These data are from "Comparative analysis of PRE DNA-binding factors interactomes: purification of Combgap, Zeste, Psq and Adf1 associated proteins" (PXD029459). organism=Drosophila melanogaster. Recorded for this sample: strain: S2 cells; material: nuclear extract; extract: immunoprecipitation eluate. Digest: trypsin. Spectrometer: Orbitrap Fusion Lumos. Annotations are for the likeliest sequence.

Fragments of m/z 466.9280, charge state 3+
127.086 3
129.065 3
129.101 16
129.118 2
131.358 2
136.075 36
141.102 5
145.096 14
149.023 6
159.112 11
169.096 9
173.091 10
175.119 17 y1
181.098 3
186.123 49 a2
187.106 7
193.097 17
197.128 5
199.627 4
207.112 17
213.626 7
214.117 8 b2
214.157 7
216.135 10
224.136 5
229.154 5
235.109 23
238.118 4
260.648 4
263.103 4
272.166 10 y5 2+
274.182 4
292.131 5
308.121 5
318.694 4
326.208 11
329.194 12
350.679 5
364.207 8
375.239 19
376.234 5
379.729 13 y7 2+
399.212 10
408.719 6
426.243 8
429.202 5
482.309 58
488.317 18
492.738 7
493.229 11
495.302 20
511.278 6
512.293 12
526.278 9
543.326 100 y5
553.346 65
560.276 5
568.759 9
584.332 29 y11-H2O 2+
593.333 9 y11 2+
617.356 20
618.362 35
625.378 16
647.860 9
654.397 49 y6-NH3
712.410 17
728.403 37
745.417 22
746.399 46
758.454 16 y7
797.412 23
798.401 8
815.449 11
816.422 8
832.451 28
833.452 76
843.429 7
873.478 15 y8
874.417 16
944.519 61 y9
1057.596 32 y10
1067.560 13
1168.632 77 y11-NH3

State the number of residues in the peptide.
The peptide has 13 residues.

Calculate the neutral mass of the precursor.
A neutral mass of 1397.762 Da follows from (m/z − 1.00728) × 3.

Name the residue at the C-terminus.
R, arginine.

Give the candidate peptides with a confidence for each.
NVQLADSKPIASR - 0.99